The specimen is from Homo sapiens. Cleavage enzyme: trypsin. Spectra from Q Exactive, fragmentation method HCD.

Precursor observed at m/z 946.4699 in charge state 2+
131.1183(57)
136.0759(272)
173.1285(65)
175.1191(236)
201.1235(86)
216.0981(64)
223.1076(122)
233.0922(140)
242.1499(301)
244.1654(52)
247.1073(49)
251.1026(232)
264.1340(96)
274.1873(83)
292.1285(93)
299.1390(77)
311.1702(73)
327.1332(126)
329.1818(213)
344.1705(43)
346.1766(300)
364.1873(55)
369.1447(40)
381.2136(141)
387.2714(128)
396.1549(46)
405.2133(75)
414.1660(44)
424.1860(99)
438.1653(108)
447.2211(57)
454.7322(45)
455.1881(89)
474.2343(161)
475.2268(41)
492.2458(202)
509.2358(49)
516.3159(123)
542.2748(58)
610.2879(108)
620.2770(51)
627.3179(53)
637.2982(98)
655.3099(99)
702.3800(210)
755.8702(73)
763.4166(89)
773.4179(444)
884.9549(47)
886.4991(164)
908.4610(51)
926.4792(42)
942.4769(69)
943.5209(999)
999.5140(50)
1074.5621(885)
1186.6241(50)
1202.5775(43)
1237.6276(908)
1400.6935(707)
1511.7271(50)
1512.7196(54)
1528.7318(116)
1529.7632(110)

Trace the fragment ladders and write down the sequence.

Given a precursor m/z of 946.4699 and a charge of 2+, the neutral mass equals 1890.925 Da.

y series | from C-terminus | start H2O + H+ (19.018):
y1 175.1191: +156.1013 = R
y2 274.1873: +99.0682 = V
y3 387.2714: +113.0841 = L/I
y4 516.3159: +129.0445 = E
y5 702.3800: +186.0641 = E(+57.02)
y6 773.4179: +71.0379 = A
y7 886.4991: +113.0812 = L/I
y8 943.5209: +57.0218 = G
y9 1074.5621: +131.0412 = M
y10 1237.6276: +163.0655 = Y
y11 1400.6935: +163.0659 = Y
MH+ - last y ion: 491.24 = a gap that this step does not resolve

b series, N-terminal end first, starting from the mass of a proton (1.007):
b2 251.1026: +250.0953 = a gap consistent with S + Y
b3 364.1873: +113.0847 = L/I
b4 492.2458: +128.0585 = Q
b5 655.3099: +163.0641 = Y

These steps get as far as [250.0953]LQYYMGLAE(+57.02)ELVR, leaving the gaps open. Any L could be I.

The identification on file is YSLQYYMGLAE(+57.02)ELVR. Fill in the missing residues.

YS weighs 250.095, for the gap of 250.0953.
The whole peptide comes to 1890.919 Da, against 1890.925 measured.

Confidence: very likely, 85%
Matched peaks: Imm-Y (136.08); int. SL-CO (173.13); y(1) (175.12); int. SL (201.12); a(2) (223.11); b(2)-H2O (233.09); int. LQ (242.15); b(2) (251.10); int. QY-CO (264.13); y(2) (274.19); int. QY (292.13); int. YY-CO (299.14); int. SLQ-H2O (311.17); int. YY (327.13); int. SLQ (329.18); b(3)-H2O (346.18); b(3) (364.19); y(3) (387.27); int. LQY (405.21); b(4)-H2O (474.23); b(4) (492.25); y(4) (516.32); a(5) (627.32); b(5)-H2O (637.30); b(5) (655.31); y(5) (702.38); y(12)-H2O 2+ (755.87); y(6) (773.42); y(7) (886.50); y(8) (943.52); y(9) (1074.56); y(10) (1237.63); y(11) (1400.69); y(12)-NH3 (1511.73); y(12)-NH3 isotope (1512.72)